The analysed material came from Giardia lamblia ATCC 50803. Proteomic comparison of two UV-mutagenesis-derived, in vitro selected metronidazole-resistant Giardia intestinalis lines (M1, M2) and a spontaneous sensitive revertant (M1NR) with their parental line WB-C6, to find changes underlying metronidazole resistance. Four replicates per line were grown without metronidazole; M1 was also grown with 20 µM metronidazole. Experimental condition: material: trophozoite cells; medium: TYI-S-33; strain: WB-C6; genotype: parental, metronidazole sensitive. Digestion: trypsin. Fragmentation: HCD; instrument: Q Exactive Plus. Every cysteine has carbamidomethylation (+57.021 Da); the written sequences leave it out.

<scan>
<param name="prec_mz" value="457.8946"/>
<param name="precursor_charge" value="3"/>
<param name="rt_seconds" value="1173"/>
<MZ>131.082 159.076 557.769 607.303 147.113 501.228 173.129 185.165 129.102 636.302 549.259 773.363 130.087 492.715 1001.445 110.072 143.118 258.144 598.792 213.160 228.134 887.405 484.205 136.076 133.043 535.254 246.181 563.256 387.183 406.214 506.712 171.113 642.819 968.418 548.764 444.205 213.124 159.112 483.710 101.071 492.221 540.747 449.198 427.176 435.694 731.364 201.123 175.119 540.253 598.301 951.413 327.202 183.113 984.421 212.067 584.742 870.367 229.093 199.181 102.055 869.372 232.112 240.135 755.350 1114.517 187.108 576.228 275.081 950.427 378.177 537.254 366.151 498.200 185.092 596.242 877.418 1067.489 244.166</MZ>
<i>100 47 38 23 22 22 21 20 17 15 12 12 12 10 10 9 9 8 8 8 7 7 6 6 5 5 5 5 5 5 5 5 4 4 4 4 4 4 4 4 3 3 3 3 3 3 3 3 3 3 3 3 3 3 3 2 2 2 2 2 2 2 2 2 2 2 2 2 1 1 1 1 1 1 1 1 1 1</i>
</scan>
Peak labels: {"147.113": "y1", "246.181": "y2", "406.214": "y3", "535.254": "y4", "636.302": "y5", "773.363": "y6", "387.183": "y6++", "887.405": "y7", "444.205": "y7++", "1001.445": "y8", "501.228": "y8++", "557.769": "y9++", "607.303": "y10++", "642.819": "y11++", "159.076": "b2", "258.144": "b3", "129.102": "y1-H2O", "130.087": "y1-NH3", "755.350": "y6-H2O", "378.177": "y6-H2O++", "435.694": "y7-NH3++", "984.421": "y8-NH3", "492.221": "y8-H2O++", "492.715": "y8-NH3++", "548.764": "y9-H2O++", "549.259": "y9-NH3++", "598.301": "y10-H2O++", "598.792": "y10-NH3++", "240.135": "b3-H2O", "131.082": "a2", "143.118": "AV-CO internal", "171.113": "AV internal", "185.165": "VL-CO internal", "213.160": "VL internal", "228.134": "LN internal", "229.093": "NN internal", "327.202": "VLN internal", "366.151": "NNH internal", "102.055": "imm E", "110.072": "imm H", "133.043": "imm C(cam)"}
Sequence: SAVLNNHTECVK
Confidence: high
Formula: C56H94N18O20S | Monoisotopic mass: 1370.6612 Da | Explained intensity: 80% | Backbone bonds with an ion: 11 of 11 | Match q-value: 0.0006 | Source protein: Ankyrin repeat protein 1 (GL50803_0027925, A8B440) | Residues: 704-715 | Organism: Giardia intestinalis | Specificity: one end was not made by the enzyme